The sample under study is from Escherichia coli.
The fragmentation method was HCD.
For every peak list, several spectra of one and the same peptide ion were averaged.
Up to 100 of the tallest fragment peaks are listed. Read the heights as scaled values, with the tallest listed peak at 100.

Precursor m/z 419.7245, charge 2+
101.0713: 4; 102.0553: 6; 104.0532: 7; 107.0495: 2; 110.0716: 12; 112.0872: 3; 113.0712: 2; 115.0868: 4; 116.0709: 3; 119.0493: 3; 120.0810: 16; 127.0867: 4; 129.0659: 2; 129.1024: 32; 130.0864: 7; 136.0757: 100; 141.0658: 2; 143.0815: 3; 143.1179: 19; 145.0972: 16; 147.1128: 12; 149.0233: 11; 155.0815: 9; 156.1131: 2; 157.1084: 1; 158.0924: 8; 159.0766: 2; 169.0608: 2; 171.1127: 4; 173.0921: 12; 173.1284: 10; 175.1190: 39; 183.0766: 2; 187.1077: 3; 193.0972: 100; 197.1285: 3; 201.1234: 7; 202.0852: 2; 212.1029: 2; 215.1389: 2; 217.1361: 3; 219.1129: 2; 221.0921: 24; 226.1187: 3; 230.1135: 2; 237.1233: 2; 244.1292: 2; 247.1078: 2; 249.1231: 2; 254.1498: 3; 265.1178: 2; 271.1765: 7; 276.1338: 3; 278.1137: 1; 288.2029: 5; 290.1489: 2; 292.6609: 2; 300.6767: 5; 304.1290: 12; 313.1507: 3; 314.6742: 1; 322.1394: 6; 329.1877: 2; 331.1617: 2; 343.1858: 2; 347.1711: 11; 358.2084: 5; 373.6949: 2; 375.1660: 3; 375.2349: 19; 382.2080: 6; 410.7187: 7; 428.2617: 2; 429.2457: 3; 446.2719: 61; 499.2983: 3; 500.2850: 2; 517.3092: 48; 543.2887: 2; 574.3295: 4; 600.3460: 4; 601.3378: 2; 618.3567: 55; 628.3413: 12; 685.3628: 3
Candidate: GYTAASIR
Match confidence: 0.99
Other possibilities: none close
Modified residues: none
Molecular formula: C36H59N11O12
Theoretical neutral mass: 837.4345 Da
Backbone bonds with an ion: 6 of 7
Protein match: Glutamine--tRNA ligase (glnS, P00962)
Residues: 301-308
Species: Escherichia coli
Fragment annotation:
112.0872 → imm R-NH3
115.0868 → internal AA-CO
136.0757 → imm Y
141.0658 → internal AS-H2O
143.0815 → internal AA
145.0972 → internal TA-CO
155.0815 → internal TA-H2O
157.1084 → y1-H2O
158.0924 → y1-NH3
159.0766 → internal AS
173.0921 → internal TA
173.1284 → internal SI-CO
175.1190 → y1
193.0972 → a2
201.1234 → internal SI
212.1029 → internal AAS-H2O
221.0921 → b2
226.1187 → internal TAA-H2O
230.1135 → internal AAS
237.1233 → internal YT-CO
244.1292 → internal TAA
247.1078 → internal YT-H2O
265.1178 → internal YT
271.1765 → y2-NH3
288.2029 → y2
300.6767 → y6-H2O²⁺
304.1290 → b3-H2O
322.1394 → b3
331.1617 → internal TAAS
358.2084 → y3-NH3
375.1660 → b4-H2O
375.2349 → y3
382.2080 → y7-H2O²⁺
410.7187 → precursor-H2O²⁺
428.2617 → y4-H2O
429.2457 → y4-NH3
446.2719 → y4
499.2983 → y5-H2O
500.2850 → y5-NH3
517.3092 → y5
600.3460 → y6-H2O
618.3567 → y6